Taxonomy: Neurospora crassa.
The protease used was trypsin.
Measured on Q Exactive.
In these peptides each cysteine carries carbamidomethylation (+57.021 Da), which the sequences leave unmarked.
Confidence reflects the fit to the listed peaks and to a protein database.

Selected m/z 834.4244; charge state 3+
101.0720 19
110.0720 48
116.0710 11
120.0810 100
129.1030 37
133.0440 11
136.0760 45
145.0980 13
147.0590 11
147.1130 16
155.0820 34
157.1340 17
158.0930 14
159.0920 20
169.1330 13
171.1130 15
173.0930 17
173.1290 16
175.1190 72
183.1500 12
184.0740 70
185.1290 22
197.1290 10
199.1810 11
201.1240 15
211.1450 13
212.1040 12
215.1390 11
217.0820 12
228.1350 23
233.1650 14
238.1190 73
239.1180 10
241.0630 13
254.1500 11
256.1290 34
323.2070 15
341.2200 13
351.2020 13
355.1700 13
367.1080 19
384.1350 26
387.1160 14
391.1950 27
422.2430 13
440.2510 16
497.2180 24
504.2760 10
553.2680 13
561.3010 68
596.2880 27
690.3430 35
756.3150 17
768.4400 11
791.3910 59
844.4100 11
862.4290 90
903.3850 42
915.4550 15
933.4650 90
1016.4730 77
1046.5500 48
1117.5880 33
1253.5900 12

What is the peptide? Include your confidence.
MDHLVCFLPGTIALAATEGLSER (prob. 99%)

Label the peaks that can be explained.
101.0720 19 unassigned
110.0720 48 imm H
116.0710 11 unassigned
120.0810 100 imm F
129.1030 37 unassigned
133.0440 11 imm C(cam)
136.0760 45 unassigned
145.0980 13 int(AT-CO)
147.0590 11 unassigned
147.1130 16 unassigned
155.0820 34 int(PG)
157.1340 17 int(IA-CO)
158.0930 14 y1-NH3+
159.0920 20 unassigned
169.1330 13 unassigned
171.1130 15 int(GL)
173.0930 17 int(AT)
173.1290 16 int(LS-CO)
175.1190 72 y1+
183.1500 12 int(LP-CO)
184.0740 70 unassigned
185.1290 22 int(IA)
197.1290 10 int(TI-H2O)
199.1810 11 unassigned
201.1240 15 int(LS)
211.1450 13 int(LP)
212.1040 12 unassigned
215.1390 11 int(TI)
217.0820 12 int(SE)
228.1350 23 unassigned
233.1650 14 unassigned
238.1190 73 int(PGT-H2O)
239.1180 10 unassigned
241.0630 13 unassigned
254.1500 11 unassigned
256.1290 34 int(PGT)
323.2070 15 unassigned
341.2200 13 unassigned
351.2020 13 unassigned
355.1700 13 unassigned
367.1080 19 unassigned
384.1350 26 b3+
387.1160 14 unassigned
391.1950 27 y3+
422.2430 13 unassigned
440.2510 16 int(PGTIA)
497.2180 24 b4+
504.2760 10 y4+
553.2680 13 unassigned
561.3010 68 y5+
596.2880 27 b5+
690.3430 35 y6+
756.3150 17 b6+
768.4400 11 unassigned
791.3910 59 y7+
844.4100 11 y8-H2O+
862.4290 90 y8+
903.3850 42 b7+
915.4550 15 y9-H2O+
933.4650 90 y9+
1016.4730 77 b8+
1046.5500 48 y10+
1117.5880 33 y11+
1253.5900 12 b11-H2O+